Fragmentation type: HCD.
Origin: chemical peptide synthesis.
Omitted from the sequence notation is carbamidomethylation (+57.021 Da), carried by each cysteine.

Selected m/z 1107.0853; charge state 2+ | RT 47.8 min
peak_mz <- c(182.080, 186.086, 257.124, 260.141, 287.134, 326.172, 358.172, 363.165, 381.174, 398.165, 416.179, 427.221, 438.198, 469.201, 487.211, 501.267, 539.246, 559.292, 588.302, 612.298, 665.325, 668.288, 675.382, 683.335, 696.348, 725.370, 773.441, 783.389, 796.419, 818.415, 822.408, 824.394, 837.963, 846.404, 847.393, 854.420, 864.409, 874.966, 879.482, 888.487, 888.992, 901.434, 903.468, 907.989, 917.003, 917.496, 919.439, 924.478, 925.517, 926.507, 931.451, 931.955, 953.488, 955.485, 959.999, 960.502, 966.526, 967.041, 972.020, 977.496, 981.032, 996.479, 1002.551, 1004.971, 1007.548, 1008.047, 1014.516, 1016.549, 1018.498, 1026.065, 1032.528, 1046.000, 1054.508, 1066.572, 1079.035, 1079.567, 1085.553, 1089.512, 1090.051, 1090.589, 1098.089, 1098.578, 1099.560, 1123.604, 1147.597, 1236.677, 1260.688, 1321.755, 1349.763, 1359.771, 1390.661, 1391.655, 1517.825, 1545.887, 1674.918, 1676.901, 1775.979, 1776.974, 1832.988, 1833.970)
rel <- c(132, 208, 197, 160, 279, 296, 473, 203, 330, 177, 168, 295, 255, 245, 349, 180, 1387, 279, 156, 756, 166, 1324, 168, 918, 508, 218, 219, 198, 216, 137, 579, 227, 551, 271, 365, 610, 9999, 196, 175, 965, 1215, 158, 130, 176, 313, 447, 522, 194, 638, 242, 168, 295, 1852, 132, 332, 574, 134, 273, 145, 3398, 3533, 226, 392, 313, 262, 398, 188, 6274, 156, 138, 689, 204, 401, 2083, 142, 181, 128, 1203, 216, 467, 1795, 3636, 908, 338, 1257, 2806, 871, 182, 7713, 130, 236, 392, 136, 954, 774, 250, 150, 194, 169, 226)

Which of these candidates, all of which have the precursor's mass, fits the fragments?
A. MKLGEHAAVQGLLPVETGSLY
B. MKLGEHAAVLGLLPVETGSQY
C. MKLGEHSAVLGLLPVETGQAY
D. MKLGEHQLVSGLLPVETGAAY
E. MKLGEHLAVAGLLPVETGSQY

Answer: C

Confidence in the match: 99%
Marked peaks: y1 (182.080), GQ internal (186.086), GQA internal (257.124), b2 (260.141), TGQ internal (287.134), PVE internal (326.172), TGQA internal (358.172), y3-18 (363.165), y3 (381.174), ETGQ internal (416.179), PVET internal (427.221), y4 (438.198), y5 (539.246), b5 (559.292), PVETGQ internal (612.298), y6 (668.288), b13^2 (675.382), b6 (696.348), b15^2 (773.441), b7 (783.389), b16^2 (837.963), y8-18 (846.404), y8-17 (847.393), b8 (854.420), y8 (864.409), b17-18^2 (879.482), b17^2 (888.487), b17^2 13C (888.992), b18-18^2 (907.989), b18^2 (917.003), b9 (953.488), b19-18^2 (972.020), y9 (977.496), b19^2 (981.032), b20-18^2 (1007.548), b20-17^2 (1008.047), b20^2 (1016.549), b10 (1066.572), y10 (1090.589), p-18^2 (1098.089), p-17^2 (1098.578), b11 (1123.604), y11 (1147.597), b12 (1236.677), y12 (1260.688), b13 (1349.763), y13 (1359.771), y15 (1517.825), b15 (1545.887), b16 (1674.918), b17 (1775.979), b17 13C (1776.974), b18 (1832.988)